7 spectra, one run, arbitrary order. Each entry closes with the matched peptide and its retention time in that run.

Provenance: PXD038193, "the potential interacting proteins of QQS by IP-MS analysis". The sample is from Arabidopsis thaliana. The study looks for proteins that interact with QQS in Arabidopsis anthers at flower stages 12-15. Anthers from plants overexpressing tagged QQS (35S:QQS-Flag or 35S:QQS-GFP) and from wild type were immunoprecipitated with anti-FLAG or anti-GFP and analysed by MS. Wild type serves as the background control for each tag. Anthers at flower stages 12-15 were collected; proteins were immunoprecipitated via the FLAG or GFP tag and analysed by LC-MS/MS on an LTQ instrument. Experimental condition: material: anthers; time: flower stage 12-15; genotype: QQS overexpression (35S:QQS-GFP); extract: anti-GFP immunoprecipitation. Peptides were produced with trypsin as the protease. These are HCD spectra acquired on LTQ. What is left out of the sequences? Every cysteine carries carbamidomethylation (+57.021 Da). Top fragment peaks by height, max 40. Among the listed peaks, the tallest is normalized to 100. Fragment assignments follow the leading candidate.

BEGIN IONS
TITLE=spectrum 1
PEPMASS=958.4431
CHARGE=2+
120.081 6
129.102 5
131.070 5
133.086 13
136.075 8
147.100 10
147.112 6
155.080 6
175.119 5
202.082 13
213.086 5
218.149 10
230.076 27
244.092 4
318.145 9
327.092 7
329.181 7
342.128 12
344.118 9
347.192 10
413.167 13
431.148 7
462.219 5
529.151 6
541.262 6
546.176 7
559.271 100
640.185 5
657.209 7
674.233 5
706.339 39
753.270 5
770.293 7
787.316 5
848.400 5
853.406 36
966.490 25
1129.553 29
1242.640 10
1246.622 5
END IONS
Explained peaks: y1 (147.112), y2 (218.149), y3 (347.192), y4 (462.219), y5 (559.271), y6 (706.339), y7 (853.406), y8 (966.490), y9 (1129.553), y10 (1242.640), b2 (230.076), b3 (344.118), b4 (431.148), b5 (546.176), b6 (674.233), b7 (787.316), y1-18 (129.102), y3-18 (329.181), y5-18 (541.262), b3-17 (327.092), b5-17 (529.151), b6-17 (657.209), b7-17 (770.293), a2 (202.082), PD internal (213.086), DQ internal (244.092), PDE internal (342.128), PDEA internal (413.167), immonium F (120.081), immonium Y (136.075)
Top candidate: NDNSDQLYIFFPDEAK
P(correct): 0.99
RT: 50.8 min

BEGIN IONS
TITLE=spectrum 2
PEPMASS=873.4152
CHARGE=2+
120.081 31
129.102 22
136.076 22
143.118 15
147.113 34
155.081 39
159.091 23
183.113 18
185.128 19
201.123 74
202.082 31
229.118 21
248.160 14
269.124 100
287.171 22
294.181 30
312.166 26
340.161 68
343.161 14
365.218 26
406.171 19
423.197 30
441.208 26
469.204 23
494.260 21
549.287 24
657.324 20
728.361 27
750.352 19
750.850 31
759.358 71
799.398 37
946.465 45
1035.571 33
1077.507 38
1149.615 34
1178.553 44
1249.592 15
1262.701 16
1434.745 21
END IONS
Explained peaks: y1 (147.113), y2 (294.181), y3 (365.218), y4 (494.260), y5 (657.324), y6 (728.361), y7 (799.398), y8 (946.465), y9 (1077.507), y10 (1178.553), y11 (1249.592), y14^2 (759.358), b2 (229.118), y1-18 (129.102), y14-18^2 (750.352), y14-17^2 (750.850), a2 (201.123), PG internal (155.081), PGN internal (269.124), PGNA internal (340.161), PGNAT internal (441.208), immonium F (120.081), immonium Y (136.076)
Top candidate: EVPGNATMFAAYEAFK
P(correct): 0.99
RT: 50.4 min

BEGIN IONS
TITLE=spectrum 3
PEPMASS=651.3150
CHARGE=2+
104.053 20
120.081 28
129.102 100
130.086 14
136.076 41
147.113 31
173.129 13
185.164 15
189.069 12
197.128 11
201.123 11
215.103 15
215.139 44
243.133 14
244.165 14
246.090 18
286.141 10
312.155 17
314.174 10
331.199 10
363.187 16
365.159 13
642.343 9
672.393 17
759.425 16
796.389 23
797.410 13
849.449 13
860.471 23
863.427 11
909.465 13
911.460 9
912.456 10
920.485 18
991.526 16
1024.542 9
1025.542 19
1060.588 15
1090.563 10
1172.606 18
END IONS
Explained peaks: y1 (147.113), y2 (244.165), y3 (331.199), y7 (796.389), y8 (909.465), b2 (189.069), b3 (246.090), y1-18 (129.102), y1-17 (130.086), y3-17 (314.174), immonium M (104.053), immonium F (120.081), immonium Y (136.076)
Top candidate: MGGFLTNSYSPK
P(correct): 0.99
RT: 31.5 min

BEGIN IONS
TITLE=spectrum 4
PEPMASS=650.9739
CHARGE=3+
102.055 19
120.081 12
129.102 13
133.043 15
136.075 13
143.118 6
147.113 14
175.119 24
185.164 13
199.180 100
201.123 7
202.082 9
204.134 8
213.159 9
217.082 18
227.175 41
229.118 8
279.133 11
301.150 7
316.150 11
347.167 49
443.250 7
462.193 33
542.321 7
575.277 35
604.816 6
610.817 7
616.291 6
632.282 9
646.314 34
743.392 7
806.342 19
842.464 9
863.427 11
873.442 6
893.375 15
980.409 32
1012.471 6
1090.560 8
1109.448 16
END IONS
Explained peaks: y1 (175.119), y3 (347.167), y4 (462.193), y5 (575.277), y6 (646.314), y7 (806.342), y8 (893.375), y9 (980.409), y10 (1109.448), b2 (227.175), b4 (443.250), b5 (542.321), b7 (743.392), b8 (842.464), a2 (199.180), IS internal (201.123), SN internal (202.082), SE internal (217.082), EV internal (229.118), VSN internal (301.150), SEV internal (316.150), immonium E (102.055), immonium C(cam) (133.043)
Top candidate: LISEVSNVESSCALDGDR
P(correct): 0.99
RT: 31.2 min

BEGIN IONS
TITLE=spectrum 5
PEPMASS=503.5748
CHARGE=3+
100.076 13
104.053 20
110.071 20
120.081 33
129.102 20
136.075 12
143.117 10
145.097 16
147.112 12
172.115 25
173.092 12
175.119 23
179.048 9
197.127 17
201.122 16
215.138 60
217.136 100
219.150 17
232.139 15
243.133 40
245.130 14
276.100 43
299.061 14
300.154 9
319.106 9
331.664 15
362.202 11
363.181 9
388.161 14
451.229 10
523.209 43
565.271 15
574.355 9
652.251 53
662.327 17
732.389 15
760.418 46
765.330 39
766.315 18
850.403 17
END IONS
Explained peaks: y1 (175.119), y3 (451.229), y4 (565.271), y5 (662.327), y5^2 (331.664), y7 (850.403), b2 (173.092), a2 (145.097), SYH internal (388.161), immonium H (110.071), immonium F (120.081), immonium Y (136.075)
Top candidate: ATSYHVSTPNFER
P(correct): 0.99
RT: 22.9 min

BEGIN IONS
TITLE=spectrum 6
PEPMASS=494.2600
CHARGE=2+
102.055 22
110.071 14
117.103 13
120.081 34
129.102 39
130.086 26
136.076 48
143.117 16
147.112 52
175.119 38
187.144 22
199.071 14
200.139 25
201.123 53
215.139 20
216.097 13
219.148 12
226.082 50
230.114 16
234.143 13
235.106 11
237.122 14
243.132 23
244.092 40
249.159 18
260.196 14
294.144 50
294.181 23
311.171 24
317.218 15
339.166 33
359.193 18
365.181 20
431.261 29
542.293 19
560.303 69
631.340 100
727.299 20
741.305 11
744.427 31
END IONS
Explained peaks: y1 (147.112), y2 (260.196), y3 (317.218), y4 (431.261), y5 (560.303), y6 (631.340), y7 (744.427), b2 (244.092), y1-18 (129.102), y1-17 (130.086), y5-18 (542.293), b2-18 (226.082), b3-18 (339.166), a1 (102.055), a2 (216.097)
Top candidate: ENLAENGIK
P(correct): 0.99
RT: 12.2 min

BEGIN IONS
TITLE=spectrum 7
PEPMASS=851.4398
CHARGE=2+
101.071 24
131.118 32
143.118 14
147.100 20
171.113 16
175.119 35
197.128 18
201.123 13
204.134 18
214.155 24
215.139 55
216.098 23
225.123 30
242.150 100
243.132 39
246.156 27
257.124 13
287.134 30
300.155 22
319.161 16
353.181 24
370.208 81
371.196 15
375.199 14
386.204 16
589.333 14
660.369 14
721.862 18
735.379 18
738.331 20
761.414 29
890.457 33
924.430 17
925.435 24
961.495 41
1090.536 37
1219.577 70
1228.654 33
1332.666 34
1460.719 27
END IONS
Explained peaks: y1 (175.119), y2 (246.156), y3 (375.199), y5 (589.333), y6 (660.369), y7 (761.414), y8 (890.457), y9 (961.495), y10 (1090.536), y11 (1219.577), y12 (1332.666), y13 (1460.719), b2 (242.150), b3 (370.208), y13-18^2 (721.862), b2-17 (225.123), b3-17 (353.181), b8-17 (924.430), a2 (214.155), TL-18 internal (197.128), TL internal (215.139), IE internal (243.132), QQ internal (257.124), immonium Q (101.071)
Top candidate: LQQIEEAETATLEAR
P(correct): 0.99
RT: 32.6 min